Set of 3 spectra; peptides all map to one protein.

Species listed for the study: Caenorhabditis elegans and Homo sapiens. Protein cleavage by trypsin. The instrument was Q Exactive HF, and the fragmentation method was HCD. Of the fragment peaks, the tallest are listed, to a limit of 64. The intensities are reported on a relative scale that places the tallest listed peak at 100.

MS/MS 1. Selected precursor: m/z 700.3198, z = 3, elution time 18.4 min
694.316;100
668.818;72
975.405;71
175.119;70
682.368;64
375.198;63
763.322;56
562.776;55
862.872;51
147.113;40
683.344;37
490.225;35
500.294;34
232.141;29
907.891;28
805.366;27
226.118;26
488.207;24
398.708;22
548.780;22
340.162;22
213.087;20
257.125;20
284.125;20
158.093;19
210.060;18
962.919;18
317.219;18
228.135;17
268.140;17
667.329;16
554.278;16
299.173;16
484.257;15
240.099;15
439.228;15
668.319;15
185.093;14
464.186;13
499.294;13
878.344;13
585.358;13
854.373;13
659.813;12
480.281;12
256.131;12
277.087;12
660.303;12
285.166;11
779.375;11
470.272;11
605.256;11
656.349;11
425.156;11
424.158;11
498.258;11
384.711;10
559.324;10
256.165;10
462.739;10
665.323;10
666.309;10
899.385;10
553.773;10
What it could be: {"QRPREEQAEPDGTDDAER": "99%"}
Peak labels: 158.093 is y1-NH3, 175.119 is y1, 185.093 is int(PD-CO), 213.087 is int(PD), 268.140 is b2-NH3, 285.166 is b2, 375.198 is y3, 398.708 is b6++, 462.739 is b7++, 488.207 is y9++, 490.225 is y4, 498.258 is b8++, 553.773 is b9-H2O++, 562.776 is b9++, 605.256 is y5, 659.813 is b11-H2O++, 660.303 is b11-NH3++, 668.818 is b11++, 694.316 is precursor-H2O+++, 763.322 is y7, 779.375 is b6-NH3, 805.366 is b14++, 854.373 is b15-NH3++, 862.872 is b15++, 878.344 is y8, 899.385 is y16-NH3++, 907.891 is y16++, 962.919 is b17++, 975.405 is y9

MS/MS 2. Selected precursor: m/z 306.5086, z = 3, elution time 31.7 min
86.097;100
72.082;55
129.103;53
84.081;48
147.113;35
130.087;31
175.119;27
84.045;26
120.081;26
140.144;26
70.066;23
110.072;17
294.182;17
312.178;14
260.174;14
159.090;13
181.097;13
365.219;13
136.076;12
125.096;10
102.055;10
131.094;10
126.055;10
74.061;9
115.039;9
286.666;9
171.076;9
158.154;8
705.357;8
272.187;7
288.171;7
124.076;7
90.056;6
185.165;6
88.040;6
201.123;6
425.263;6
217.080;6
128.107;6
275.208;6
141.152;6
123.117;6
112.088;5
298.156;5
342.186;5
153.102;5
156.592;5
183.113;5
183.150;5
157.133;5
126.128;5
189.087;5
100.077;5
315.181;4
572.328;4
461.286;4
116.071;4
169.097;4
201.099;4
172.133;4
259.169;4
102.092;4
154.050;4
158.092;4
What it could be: {"VIDEWKK": "90%"}
Peak labels: 72.082 is imm V, 74.061 is y1++, 84.045 is imm E-H2O, 84.081 is imm K-NH3, 86.097 is imm L/I, 88.040 is imm D, 102.055 is imm E, 129.103 is y1-H2O, 130.087 is y1-NH3, 147.113 is y1, 159.090 is imm W, 185.165 is a2, 275.208 is y2, 286.666 is y4-H2O++, 461.286 is y3, 705.357 is y5

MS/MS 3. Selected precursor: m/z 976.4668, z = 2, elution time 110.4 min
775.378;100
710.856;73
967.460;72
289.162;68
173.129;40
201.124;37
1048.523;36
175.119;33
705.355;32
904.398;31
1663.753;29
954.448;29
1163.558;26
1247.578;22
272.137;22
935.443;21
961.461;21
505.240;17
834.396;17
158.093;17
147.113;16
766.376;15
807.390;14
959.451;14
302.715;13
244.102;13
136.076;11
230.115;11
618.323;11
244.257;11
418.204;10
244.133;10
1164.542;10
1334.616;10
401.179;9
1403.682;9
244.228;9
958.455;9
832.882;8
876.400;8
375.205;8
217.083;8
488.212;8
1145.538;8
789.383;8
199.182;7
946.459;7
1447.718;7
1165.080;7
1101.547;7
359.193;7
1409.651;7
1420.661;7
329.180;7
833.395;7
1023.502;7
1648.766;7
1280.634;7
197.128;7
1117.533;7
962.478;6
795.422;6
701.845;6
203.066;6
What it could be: {"SLSDETRDLTESLSEGGR": "99%"}
Peak labels: 158.093 is y1-NH3, 173.129 is a2, 175.119 is y1, 201.124 is b2, 203.066 is int(SD), 217.083 is int(ES), 272.137 is y3-NH3, 289.162 is y3, 401.179 is y4-NH3, 418.204 is y4, 488.212 is y5-NH3, 505.240 is y5, 618.323 is y6, 701.845 is y13-H2O++, 705.355 is y7, 710.856 is y13++, 766.376 is y14-H2O++, 775.378 is y14++, 789.383 is b7, 832.882 is y15++, 834.396 is y8, 876.400 is y16++, 904.398 is b8, 935.443 is y9, 967.460 is precursor-H2O++, 1048.523 is y10, 1145.538 is y11-H2O, 1163.558 is y11, 1247.578 is b11, 1334.616 is b12, 1403.682 is y13-NH3, 1447.718 is b13, 1663.753 is b15

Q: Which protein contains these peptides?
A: Myosin-2 (myo-2, P12845, Caenorhabditis elegans).